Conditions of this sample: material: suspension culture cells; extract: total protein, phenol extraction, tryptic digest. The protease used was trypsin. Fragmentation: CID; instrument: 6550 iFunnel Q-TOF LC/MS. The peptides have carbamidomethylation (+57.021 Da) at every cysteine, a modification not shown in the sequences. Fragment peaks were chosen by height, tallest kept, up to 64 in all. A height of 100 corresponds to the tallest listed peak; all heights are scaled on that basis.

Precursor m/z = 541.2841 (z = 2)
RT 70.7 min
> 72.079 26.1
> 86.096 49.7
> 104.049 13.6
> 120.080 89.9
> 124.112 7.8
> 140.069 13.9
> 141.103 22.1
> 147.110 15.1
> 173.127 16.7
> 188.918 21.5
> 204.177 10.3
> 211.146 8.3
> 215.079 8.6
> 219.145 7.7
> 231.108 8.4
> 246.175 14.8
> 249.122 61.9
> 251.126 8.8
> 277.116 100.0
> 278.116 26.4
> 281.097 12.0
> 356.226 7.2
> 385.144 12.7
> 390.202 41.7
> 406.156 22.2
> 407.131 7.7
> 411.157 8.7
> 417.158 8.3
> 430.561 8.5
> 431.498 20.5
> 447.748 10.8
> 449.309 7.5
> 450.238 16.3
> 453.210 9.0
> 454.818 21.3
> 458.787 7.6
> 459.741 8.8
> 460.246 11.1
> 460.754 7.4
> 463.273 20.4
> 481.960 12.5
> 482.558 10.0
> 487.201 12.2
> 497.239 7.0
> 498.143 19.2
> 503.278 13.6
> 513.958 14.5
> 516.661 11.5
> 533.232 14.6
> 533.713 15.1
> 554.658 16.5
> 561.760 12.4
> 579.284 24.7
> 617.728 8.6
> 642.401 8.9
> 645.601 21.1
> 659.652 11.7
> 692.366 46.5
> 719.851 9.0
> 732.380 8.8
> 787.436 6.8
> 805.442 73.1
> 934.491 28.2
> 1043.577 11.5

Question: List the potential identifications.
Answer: FEILEAMTK (confidence 99%)

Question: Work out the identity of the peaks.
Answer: 277.116 [b(2)] | 120.080 [imm F] | 805.442 [y(7)] | 249.122 [a(2)] | 86.096 [imm L/I] | 692.366 [y(6)] | 390.202 [b(3)] | 934.491 [y(8)] | 579.284 [y(5)] | 450.238 [y(4)] | 503.278 [b(4)] | 787.436 [y(7)-H2O]

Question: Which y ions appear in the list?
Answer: y4, y5, y6, y7 and y8.

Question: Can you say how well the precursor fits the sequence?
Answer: m/z calculated: 541.2835. Resulting error: +1.0 ppm.

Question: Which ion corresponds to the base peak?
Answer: It is b(2) at m/z 277.116: the first 2 residues (FE), charge 1+.

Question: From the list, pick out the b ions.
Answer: b2, b3 and b4.